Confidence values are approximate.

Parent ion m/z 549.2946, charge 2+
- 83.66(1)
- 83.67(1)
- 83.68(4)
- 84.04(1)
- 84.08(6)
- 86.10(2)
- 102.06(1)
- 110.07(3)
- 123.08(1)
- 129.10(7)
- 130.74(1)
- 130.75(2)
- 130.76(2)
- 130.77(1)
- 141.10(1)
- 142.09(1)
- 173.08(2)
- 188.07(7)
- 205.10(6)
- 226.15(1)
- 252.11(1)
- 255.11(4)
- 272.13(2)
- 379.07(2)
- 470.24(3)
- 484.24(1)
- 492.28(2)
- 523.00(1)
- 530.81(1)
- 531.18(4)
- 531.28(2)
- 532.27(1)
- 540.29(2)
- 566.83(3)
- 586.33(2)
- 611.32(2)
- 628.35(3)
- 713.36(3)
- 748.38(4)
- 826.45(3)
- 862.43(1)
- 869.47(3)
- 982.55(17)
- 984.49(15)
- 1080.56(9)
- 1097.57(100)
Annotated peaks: 470.24 y4, 713.36 y6, 826.45 y7, 982.55 y8, 272.13 b2, 628.35 b5, 255.11 b2-NH3, 611.32 b5-NH3, 748.38 b6-NH3, 862.43 b7-NH3, 540.29 prec-H2O^2, 1097.57 prec, 86.10 imm. L/I, 110.07 imm. H
Putative IDs:
  DRLSRHNSI: 0.99
Mods: none; Molecular formula: C44H76N18O15; Monoisotopic mass: 1096.5738 Da; Precursor mass error: +0.8 ppm; Intensity explained: 61%; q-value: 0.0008; Protein: E3 ubiquitin-protein ligase RNF38 (RNF38, Q9H0F5); Protein positions: 130-138; Taxon: Homo sapiens

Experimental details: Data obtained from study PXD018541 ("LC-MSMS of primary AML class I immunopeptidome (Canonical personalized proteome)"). The biological source of the sample is Homo sapiens. The peptides were analyzed without enzymatic digestion. The measurements were made on Q Exactive HF.